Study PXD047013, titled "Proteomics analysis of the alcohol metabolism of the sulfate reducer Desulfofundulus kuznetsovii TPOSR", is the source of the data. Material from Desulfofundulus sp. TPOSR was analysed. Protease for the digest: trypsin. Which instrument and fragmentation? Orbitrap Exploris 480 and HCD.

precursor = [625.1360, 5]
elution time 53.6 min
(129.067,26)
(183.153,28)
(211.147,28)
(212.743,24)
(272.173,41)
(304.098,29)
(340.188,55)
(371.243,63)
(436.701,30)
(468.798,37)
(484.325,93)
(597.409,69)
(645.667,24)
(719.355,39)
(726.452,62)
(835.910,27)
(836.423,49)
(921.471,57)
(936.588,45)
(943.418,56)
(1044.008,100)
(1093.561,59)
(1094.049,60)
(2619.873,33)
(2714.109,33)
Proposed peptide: GAERVD(+14.02)DDAVLMREVLGMDVPLELIVPR
Confidence: 10%
Also possible: GAERVDD(+14.02)DAVLMREVLGMDVPLELIVPR, probability 10%; GAERVDDD(+14.02)AVLMREVLGMDVPLELIVPR, probability 10%
Same sequence; the site is what is uncertain.
Fragment ions for the first candidate: 129.067 (b2), 211.147 (int. PL), 272.173 (y2), 304.098 (int. GMD), 340.188 (int. PLE), 371.243 (y3), 468.798 (y8²⁺), 484.325 (y4), 597.409 (y5), 726.452 (y6), 835.910 (b15²⁺), 936.588 (y8), 943.418 (b9), 1044.008 (b19²⁺)